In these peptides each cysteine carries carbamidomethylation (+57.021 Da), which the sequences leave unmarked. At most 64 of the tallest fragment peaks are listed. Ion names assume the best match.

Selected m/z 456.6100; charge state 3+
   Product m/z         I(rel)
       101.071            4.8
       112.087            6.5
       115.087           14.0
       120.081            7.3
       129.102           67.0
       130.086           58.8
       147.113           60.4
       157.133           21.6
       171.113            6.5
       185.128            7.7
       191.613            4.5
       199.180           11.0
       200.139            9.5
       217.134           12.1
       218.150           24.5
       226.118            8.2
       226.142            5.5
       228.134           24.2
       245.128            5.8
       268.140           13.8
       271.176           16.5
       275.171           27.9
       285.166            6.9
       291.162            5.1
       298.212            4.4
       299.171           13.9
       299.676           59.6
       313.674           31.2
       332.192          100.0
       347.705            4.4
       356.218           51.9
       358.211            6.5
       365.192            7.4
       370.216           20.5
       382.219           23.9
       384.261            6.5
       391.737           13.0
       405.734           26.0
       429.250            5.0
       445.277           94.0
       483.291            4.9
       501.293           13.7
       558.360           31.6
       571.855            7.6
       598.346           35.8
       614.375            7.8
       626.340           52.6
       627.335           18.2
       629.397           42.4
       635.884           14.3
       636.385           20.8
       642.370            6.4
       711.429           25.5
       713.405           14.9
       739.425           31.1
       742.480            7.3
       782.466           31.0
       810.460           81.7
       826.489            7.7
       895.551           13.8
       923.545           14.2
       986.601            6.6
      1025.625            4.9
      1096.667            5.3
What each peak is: immonium Q 101.071, immonium R-17 112.087, immonium F 120.081, y1-18 129.102, y1-17 130.086, y1 147.113, int. LA-28 157.133, int. LG 171.113, int. LA 185.128, b3^2+ 191.613, y2-18 200.139, int. PF-28 217.134, y2 218.150, b2 226.118, int. LGG 228.134, int. PF 245.128, y3 275.171, int. QR 285.166, int. LAI 298.212, int. LGGA 299.171, b5^2+ 313.674, y4 332.192, int. PFL 358.211, b3-17 365.192, b6^2+ 370.216, b3 382.219, b7^2+ 405.734, int. PFLA 429.250, y5 445.277, y6 558.360, y11^2+ 571.855, a5 598.346, b5 626.340, y7 629.397, y12^2+ 635.884, y12^2+ M+1 636.385, a6 711.429, b6 739.425, y8 742.480, a7 782.466, b7 810.460, a8 895.551, b8 923.545, y10 986.601
Sequence: PQRPFLAILGGAK, probability 99%
Chemical formula: C64H106N18O15
Monoisotopic mass: 1366.8085 Da
Precursor error: -0.2 ppm
Backbone bonds with an ion: 11 of 12
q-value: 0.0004
Protein: Phosphoglycerate kinase (PGK2, A0A671UGW5)
Protein's organism: Sparus aurata

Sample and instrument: The sample was taken from Sparus aurata. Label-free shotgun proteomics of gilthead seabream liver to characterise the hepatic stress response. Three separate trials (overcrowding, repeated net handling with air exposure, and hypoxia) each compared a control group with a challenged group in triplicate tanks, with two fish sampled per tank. Conditions of this sample: material: liver; trial: overcrowding; time: 54 days. Protein cleavage by trypsin. Tandem mass spectra were obtained on Q Exactive.